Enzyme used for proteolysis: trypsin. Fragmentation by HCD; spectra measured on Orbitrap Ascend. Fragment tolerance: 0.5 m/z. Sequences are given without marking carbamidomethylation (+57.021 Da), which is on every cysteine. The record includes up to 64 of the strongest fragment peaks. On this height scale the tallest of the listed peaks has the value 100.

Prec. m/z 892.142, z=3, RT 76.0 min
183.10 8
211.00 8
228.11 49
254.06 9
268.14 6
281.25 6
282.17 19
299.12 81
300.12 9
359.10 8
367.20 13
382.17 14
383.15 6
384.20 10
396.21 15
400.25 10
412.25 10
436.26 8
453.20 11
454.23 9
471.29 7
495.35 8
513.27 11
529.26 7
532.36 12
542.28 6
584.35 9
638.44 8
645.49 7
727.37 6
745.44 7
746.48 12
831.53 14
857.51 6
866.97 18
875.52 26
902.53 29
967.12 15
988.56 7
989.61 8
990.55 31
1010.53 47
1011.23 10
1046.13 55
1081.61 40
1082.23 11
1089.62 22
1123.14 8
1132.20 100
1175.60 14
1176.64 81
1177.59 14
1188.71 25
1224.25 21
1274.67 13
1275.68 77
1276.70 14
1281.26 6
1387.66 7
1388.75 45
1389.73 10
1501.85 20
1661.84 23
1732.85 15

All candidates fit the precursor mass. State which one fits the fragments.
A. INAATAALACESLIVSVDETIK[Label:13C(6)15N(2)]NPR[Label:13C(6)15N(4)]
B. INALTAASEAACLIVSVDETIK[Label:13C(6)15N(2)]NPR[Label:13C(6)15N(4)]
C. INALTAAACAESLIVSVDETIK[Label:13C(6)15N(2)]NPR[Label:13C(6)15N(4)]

Choice B (INALTAASEAACLIVSVDETIK[Label:13C(6)15N(2)]NPR[Label:13C(6)15N(4)]). The matched b and y ions number 21 for A, 32 for B and 26 for C.

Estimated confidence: firm
Matched peaks: 282.17: y2 | 396.21: y3 | 532.36: y4 | 645.49: y5 | 746.48: y6 | 875.52: y7 | 990.55: y8 | 1089.62: y9 | 1176.64: y10 | 1275.68: y11 | 638.44: y11++ | 1388.75: y12 | 1501.85: y13 | 1661.84: y14 | 831.53: y14++ | 1732.85: y15 | 866.97: y15++ | 902.53: y16++ | 967.12: y17++ | 1010.53: y18++ | 1046.13: y19++ | 1081.61: y20++ | 1132.20: y21++ | 1224.25: y23++ | 1281.26: y24++ | 228.11: b2 | 299.12: b3 | 412.25: b4 | 513.27: b5 | 584.35: b6 | 436.26: b9++ | 857.51: y7-H2O | 1123.14: y21-H2O++ | 211.00: b2-NH3 | 281.25: b3-H2O | 384.20: a4 | 1177.59: y10 iso1 | 1276.70: y11 iso1 | 1389.73: y12 iso1